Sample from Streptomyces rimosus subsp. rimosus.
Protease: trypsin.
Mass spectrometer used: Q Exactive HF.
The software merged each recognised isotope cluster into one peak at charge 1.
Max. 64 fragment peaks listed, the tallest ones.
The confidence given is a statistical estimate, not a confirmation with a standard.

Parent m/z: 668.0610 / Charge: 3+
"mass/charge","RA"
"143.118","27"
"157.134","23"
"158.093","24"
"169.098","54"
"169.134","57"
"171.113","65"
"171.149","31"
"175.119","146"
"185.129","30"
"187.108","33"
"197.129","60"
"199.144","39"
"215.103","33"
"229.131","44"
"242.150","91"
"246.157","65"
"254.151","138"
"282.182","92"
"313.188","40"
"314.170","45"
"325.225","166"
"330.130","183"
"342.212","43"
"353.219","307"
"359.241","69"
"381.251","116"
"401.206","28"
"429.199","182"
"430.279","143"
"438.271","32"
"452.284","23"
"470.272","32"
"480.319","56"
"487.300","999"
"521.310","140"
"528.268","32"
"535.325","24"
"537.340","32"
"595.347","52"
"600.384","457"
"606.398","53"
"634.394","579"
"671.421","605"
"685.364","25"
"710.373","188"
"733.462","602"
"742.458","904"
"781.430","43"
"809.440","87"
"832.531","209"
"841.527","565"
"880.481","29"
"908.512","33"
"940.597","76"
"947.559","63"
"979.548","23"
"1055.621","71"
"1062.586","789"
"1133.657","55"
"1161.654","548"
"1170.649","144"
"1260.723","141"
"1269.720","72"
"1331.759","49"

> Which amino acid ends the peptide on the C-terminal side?
Residue: arginine (R).

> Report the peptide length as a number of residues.
Residue count: 21.

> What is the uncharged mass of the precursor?
Mass (neutral) 2001.161 Da, computed as (m/z − 1.00728) × 3.

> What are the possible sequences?
PVGVPAIVVDDVVAALGALAR
How sure: 99%
Close rivals: none in contention

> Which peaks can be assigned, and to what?
y5 = 487.300, y8 = 742.458, b11 = 1062.586, y7 = 671.421, b8 = 733.462, b7 = 634.394, y9 = 841.527, b12 = 1161.654, y6 = 600.384, b4 = 353.219, b9 = 832.531, VDD internal = 330.130, VVDD internal = 429.199, a4 = 325.225, y1 = 175.119, y12 = 1170.649, y4 = 430.279, b13 = 1260.723, b6 = 521.310, b3 = 254.151, VPAI internal = 381.251, PAI internal = 282.182, VAA internal = 242.150, y10 = 940.597, y13 = 1269.720, y11 = 1055.621, y3 = 359.241, VA internal = 171.113, y2 = 246.157, b10 = 947.559, b2 = 197.129, a2 = 169.134, PAIVV internal = 480.319, a12 = 1133.657, PA internal = 169.098, a7 = 606.398, PAIVVD internal = 595.347, b14 = 1331.759, VVD internal = 314.170, y2-NH3 = 229.131, y3-NH3 = 342.212, AALG internal = 313.188, VV internal = 199.144, VD-CO internal = 187.108, VD internal = 215.103, y5-NH3 = 470.272, VV-CO internal = 171.149, AI internal = 185.129, VA-CO internal = 143.118, y1-NH3 = 158.093, AI-CO internal = 157.134

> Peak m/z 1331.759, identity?
Peak at m/z 1331.759, assigned b14: the first 14 residues (PVGVPAIVVDDVVA), charge 1+.